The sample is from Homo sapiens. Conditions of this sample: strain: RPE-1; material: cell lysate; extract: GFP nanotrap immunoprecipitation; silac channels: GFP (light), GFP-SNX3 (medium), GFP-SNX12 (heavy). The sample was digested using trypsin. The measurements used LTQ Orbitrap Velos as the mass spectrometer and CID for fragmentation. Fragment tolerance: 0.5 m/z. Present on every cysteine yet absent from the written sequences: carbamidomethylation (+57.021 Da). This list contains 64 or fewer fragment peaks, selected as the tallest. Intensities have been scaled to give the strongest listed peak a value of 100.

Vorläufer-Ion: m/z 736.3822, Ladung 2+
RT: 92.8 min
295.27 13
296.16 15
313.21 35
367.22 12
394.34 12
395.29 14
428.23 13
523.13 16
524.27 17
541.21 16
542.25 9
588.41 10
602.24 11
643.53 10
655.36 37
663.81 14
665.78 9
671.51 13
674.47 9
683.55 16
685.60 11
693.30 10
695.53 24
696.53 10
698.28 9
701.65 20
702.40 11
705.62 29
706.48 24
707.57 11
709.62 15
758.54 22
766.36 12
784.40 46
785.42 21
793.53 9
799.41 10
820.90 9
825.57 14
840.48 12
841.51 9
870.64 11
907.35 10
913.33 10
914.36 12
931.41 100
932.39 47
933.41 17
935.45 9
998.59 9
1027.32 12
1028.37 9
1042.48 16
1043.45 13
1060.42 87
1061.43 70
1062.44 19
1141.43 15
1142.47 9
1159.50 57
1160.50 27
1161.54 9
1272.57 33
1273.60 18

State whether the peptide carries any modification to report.
Yes, the following: a heavy SILAC label on K13.

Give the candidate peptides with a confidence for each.
QALVEFENIDSAK[+8.0142] 99%

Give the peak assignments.
428.23  y4
655.36  y6
784.40  y7
931.41  y8
1060.42  y9
1159.50  y10
1272.57  y11
766.36  y7-H2O
1042.48  y9-H2O
799.41  b7-H2O
296.16  y3-NH3 or b3-NH3
313.21  y3 or b3
524.27  y5-NH3 or b5-NH3
541.21  y5 or b5
913.33  b8-H2O or y8-H2O
914.36  b8-NH3 or y8-NH3
1141.43  b10-H2O or y10-H2O
785.42  y7 isotope
932.39  y8 isotope
1061.43  y9 isotope
1160.50  y10 isotope
1273.60  y11 isotope

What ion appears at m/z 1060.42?
The ion at m/z 1060.42 is y9, corresponding to the last 9 residues (EFENIDSAK), charge 1+.

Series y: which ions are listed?
y4, y6, y7, y8, y9, y10 and y11.

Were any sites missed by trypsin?
Count: 0.